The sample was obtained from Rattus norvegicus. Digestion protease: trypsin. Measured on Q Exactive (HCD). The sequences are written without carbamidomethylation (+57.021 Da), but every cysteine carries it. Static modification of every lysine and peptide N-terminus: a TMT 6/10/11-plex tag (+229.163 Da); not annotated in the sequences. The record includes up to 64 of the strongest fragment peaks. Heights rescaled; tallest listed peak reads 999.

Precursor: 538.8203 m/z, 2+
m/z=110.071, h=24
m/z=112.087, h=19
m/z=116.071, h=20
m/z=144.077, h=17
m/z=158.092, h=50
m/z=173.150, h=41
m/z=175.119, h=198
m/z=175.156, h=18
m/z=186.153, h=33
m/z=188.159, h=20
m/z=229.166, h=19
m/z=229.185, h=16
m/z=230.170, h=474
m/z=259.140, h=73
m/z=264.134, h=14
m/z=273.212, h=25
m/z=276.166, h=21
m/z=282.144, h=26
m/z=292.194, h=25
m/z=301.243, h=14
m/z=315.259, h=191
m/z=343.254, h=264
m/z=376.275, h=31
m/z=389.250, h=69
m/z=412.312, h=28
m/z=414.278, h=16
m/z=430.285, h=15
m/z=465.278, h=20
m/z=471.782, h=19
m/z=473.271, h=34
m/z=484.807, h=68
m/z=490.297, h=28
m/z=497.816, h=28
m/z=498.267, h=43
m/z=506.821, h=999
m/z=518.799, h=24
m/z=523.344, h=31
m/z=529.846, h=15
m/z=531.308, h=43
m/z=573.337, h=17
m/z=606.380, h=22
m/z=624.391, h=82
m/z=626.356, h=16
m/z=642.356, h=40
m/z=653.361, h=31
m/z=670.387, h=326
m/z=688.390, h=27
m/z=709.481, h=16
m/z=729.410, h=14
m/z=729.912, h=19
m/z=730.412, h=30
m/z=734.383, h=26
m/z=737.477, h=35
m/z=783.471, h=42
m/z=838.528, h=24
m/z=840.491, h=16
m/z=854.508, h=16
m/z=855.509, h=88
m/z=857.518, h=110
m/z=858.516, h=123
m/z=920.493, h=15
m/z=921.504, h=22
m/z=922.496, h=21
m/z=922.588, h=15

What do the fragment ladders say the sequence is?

The neutral mass is 1075.626 Da for the 2+ precursor at m/z 538.8203.

y ladder, starting at 19.018 for water plus a proton, read from the C-terminus:
y1 175.119: +156.101 = R
y2 276.166: +101.047 = T
y3 389.250: +113.084 = L/I
y4 490.297: +101.047 = T
y6 734.383: +244.086 = a gap, perhaps D + E, or M(+15.99) + P
End of the y ladder to MH+: 342.25 = L/I with the terminal +229.16

The b ladder begins at 1.007 (a proton) and is read from the N-terminus:
b1 343.254: +342.247 = L/I with the terminal +229.16
b? 688.390: +345.136 = a gap, not read here
Step from the last b ion to MH+ less water: 370.23 = a gap, not read here

The steps fix L<gap 244.086>TLTR, where a mass stands for residues that they leave open. L stands for leucine or isoleucine, which have the same mass.

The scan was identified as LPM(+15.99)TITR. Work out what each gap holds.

The gap of 244.086 is PM(+15.99), calculated 244.088.
Whole peptide: calculated 1075.626 Da, measured 1075.626.

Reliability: 99%
Identified fragments: 112.087 imm. R-NH3; 158.092 y1-NH3; 175.119 y1; 230.170 intact tag; 259.140 y2-NH3; 276.166 y2; 315.259 a1; 343.254 b1; 389.250 y3; 412.312 a2; 473.271 y4-NH3; 490.297 y4; 506.821 parent-CH4SO^2; 523.344 b3-CH4SO; 573.337 y5-CH4SO; 624.391 b4-CH4SO; 670.387 y6-CH4SO; 688.390 b4; 734.383 y6; 737.477 b5-CH4SO; 838.528 b6-CH4SO